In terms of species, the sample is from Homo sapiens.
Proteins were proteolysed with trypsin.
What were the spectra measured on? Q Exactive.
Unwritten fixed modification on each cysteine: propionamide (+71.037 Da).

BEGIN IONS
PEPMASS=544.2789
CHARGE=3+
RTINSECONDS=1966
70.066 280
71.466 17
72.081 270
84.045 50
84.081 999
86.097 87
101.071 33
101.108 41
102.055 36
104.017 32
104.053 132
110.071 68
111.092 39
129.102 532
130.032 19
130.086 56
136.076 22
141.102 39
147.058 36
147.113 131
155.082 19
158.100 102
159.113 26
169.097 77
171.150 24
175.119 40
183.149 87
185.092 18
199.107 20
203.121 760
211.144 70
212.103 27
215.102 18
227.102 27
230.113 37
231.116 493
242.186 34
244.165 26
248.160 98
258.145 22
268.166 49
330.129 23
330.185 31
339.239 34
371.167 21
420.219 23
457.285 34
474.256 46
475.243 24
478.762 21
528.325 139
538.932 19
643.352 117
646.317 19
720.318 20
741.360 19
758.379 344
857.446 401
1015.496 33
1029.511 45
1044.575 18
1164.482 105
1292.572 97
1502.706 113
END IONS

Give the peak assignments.
y_1 +K 147.113, y_2 +T 248.160, y_4 +PE 474.256, y_9 1164.482, y_10 +K 1292.572, y_12 +PL 1502.706, b_3 +KPL 339.239, y_1-H2O 129.102, y_1-NH3 130.086, a_1 101.108, Imm-P 70.066, Imm-E-H2O 84.045, Imm-K-NH3 84.081, Imm-L/I 86.097, Imm-E 102.055

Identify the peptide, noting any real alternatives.
KPLKPCCACPETK
Confidence: fairly confident, 90%

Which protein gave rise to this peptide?
Cytochrome c oxidase copper chaperone (COX17, Q14061), residues 18 to 30.

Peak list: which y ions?
y1, y2, y4, y9, y10 and y12.